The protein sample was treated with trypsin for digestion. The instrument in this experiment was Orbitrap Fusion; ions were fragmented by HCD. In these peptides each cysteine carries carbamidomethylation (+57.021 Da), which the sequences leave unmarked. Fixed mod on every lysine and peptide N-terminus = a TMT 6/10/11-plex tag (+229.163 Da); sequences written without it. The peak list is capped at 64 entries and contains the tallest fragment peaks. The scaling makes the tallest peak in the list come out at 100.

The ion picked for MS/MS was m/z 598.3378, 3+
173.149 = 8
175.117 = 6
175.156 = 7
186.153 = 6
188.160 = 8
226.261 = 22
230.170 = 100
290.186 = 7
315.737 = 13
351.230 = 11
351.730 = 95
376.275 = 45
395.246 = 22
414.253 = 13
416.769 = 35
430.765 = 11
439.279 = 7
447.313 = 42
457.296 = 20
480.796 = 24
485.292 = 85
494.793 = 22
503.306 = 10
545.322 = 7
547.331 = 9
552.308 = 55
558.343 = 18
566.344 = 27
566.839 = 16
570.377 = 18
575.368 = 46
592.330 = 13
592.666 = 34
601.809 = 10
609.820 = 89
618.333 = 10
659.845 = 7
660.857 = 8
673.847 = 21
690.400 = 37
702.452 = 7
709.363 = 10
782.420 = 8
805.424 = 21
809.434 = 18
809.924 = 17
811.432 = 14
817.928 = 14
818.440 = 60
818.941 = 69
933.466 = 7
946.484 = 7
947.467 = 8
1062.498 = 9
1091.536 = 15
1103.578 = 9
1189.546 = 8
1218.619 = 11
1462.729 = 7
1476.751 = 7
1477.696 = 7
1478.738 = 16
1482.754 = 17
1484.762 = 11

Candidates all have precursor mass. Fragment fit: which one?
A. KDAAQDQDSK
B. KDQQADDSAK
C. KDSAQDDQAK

Option C. Matches (b and y ions) = 5 for A, 7 for B and 17 for C.

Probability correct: 99%
Peak labels: 230.17 tag ion; 351.73 b2(2+); 376.28 y1; 395.25 b3(2+); 430.77 b4(2+); 447.31 y2; 494.79 b5(2+); 552.31 b6(2+); 558.34 y3-NH3; 575.37 y3; 592.33 p-H2O(3+); 592.67 p-NH3(3+); 609.82 b7(2+); 673.85 b8(2+); 690.40 y4; 702.45 b2; 709.36 b9(2+); 805.42 y5; 933.47 y6; 1091.54 y8; 1189.55 y9-NH3; 1218.62 b7